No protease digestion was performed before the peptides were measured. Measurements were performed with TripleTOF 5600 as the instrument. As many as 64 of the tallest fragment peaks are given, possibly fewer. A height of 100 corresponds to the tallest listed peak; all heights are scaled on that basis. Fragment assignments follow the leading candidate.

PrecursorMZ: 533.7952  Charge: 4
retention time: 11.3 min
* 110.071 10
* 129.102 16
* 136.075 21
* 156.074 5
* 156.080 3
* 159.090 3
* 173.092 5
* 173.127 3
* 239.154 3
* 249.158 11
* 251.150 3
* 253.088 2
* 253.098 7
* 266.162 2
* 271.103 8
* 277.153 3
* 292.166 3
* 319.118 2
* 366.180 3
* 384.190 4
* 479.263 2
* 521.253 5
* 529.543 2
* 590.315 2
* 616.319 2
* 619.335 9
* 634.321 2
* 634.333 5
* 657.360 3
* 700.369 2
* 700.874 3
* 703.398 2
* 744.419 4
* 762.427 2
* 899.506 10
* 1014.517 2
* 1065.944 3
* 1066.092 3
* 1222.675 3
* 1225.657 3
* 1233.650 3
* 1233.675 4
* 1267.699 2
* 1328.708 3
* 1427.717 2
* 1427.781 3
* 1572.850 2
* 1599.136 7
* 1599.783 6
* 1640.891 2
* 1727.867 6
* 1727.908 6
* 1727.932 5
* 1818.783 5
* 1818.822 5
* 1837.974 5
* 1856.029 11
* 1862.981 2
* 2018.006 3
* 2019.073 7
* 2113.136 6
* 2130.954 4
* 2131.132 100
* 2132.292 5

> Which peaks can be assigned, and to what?
156.074: y1 +H, 271.103: y2 +D, 384.190: y3 +I, 521.253: y4 +H, 634.333: y5 +L, 762.427: y6 +K, 899.506: y7 +H, 1014.517: y8 +D, 1328.708: y10 +WK, 700.369: y11++ +A, 1640.891: y13 +LQ, 1727.908: y14 +S, 1856.029: y15 +K, 619.335: y15+++, 2019.073: y16 +Y, 277.153: b2 +LY, 1233.675: b10, 253.098: y2-H2O, 366.180: y3-H2O, 616.319: y5-H2O, 744.419: y6-H2O, 1837.974: y15-H2O, 249.158: a2, 529.543: parent-NH3++++, 251.150: LH internal, 266.162: HK internal, 292.166: YK internal, 479.263: LHID internal, 110.071: immonium H, 136.075: immonium Y, 159.090: immonium W, 700.874: y11++ iso1

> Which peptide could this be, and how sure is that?
LYKSLQAWKDHKLHIDH
Probability: 99%

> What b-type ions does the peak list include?
b2 and b10.

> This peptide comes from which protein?
Extracellular sulfatase Sulf-2 (SULF2, Q8IWU5), residues 617 to 633.

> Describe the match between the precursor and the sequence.
Theoretical m/z = 533.7904, thus error = +8.9 ppm.

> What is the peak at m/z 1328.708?
That peak, m/z 1328.708, is y10: the last 10 residues (WKDHKLHIDH), charge 1+.